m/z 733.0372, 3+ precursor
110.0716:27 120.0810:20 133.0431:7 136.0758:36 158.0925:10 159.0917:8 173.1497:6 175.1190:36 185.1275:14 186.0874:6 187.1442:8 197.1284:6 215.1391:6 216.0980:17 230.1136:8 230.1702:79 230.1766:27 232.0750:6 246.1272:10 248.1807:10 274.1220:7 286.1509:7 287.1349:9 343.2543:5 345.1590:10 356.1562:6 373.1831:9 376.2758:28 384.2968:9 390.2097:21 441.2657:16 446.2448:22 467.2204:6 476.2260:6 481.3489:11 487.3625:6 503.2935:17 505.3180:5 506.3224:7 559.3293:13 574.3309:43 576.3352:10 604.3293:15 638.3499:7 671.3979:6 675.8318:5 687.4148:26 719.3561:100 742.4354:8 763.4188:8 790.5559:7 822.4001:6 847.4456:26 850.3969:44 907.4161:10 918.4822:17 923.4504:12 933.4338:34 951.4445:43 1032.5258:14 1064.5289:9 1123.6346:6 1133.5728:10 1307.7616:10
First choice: (tmt)-PNYDMTLTNAC(cam)IALSQR
Confidence in the match: 99%
Modifications: a TMT 6/10/11-plex tag on the N-terminus and carbamidomethylation on C11 | Theoretical neutral mass: 2196.0870 Da | Precursor error: +1.3 ppm | Explained intensity: 72% | Backbone bonds with an ion: 14 of 16 | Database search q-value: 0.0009 | Taxon: Homo sapiens | Observed mass: 2196.090 Da | Order not fixed by the main ion series: P1-N2, S15-Q16
Fragment annotation: imm(C(cam)) (133.0431), imm(Y) (136.0758), y1-NH3 (158.0925), y1 (175.1190), int IA (185.1275), int NA (186.0874), int TL-CO (187.1442), int TL-H2O (197.1284), int TL (215.1391), int TN (216.0980), whole tag (230.1702), int AC(cam) (232.0750), int C(cam)I-CO (246.1272), int C(cam)I (274.1220), y2-NH3 (286.1509), int TNA (287.1349), int AC(cam)I (345.1590), y3-NH3 (373.1831), y3 (390.2097), b2 (441.2657), y4 (503.2935), y5 (574.3309), a3 (576.3352), b3 (604.3293), y6 (687.4148), b4 (719.3561), a5 (822.4001), y7 (847.4456), b5 (850.3969), y8 (918.4822), a6 (923.4504), b6-H2O (933.4338), b6 (951.4445), y9 (1032.5258), b7 (1064.5289), y10 (1133.5728)

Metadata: The sample derives from Homo sapiens. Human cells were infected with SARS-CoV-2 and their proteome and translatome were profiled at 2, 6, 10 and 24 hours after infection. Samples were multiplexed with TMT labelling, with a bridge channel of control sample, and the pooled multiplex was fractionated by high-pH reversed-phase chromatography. Experimental condition: run type: fraction series; material: cells; fraction: 5. Protein cleavage by trypsin. Peptides were fragmented with HCD and the spectra were recorded on Q Exactive HF.